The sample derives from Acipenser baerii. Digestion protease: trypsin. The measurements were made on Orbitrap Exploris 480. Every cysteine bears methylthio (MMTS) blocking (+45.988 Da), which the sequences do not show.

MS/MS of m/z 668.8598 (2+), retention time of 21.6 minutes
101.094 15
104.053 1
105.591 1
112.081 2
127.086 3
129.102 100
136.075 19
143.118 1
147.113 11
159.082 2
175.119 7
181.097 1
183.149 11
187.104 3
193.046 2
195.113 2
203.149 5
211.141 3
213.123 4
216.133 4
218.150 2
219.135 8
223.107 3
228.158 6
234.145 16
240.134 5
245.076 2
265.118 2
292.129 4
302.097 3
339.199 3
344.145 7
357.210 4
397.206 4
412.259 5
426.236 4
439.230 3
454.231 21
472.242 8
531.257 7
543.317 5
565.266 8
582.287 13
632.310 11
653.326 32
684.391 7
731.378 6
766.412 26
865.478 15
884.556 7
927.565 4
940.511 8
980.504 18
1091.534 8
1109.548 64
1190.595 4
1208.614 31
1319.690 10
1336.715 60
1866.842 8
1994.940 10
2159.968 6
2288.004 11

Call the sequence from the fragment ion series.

The precursor ion (m/z 668.8598, charge 2+) has a neutral mass of 1335.705 Da.

For the y series, read from the C-terminus and start from water plus a proton (19.018):
y1 147.113: +128.095 = K
y2 234.145: +87.032 = S
y3 397.206: +163.061 = Y
y4 454.231: +57.025 = G
y5 582.287: +128.056 = Q
y6 653.326: +71.039 = A
y7 766.412: +113.086 = L/I
y8 865.478: +99.066 = V
y9 980.504: +115.026 = D
y10 1109.548: +129.044 = E
y11 1208.614: +99.066 = V
The gap from the last y ion to the whole peptide (MH+) is 128.10, which corresponds to K

From a start of one proton (1.007), the b ions read from the N-terminal end:
b(n) 357.210: +356.203 = an open gap
b(n) 472.242: +115.032 = D
b(n) 684.391: +212.149 = possibly L/I + V (order not shown)
b(n) 940.511: +256.120 = tentatively Q + Q
b(n) 1190.595: +250.084 = possibly S + Y (order not shown)
From the last b ion up to MH+ less water: 128.11 = K

The peptide comes out as KVEDVIAQGYSK, calculated mass 1335.703 Da. Note that the steps do not separate L from I.

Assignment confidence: confident, 99%
Annotation: 147.11 y1; 234.15 y2; 397.21 y3; 454.23 y4; 582.29 y5; 653.33 y6; 766.41 y7; 865.48 y8; 980.50 y9; 1109.55 y10; 1208.61 y11; 357.21 b3; 472.24 b4; 684.39 b6; 940.51 b9; 1190.60 b11; 129.10 y1-18; 216.13 y2-18; 565.27 y5-17; 1091.53 y10-18; 211.14 b2-17; 339.20 b3-18; 1336.72 precursor; 245.08 int. ED; 344.15 int. VED; 136.08 Imm-Y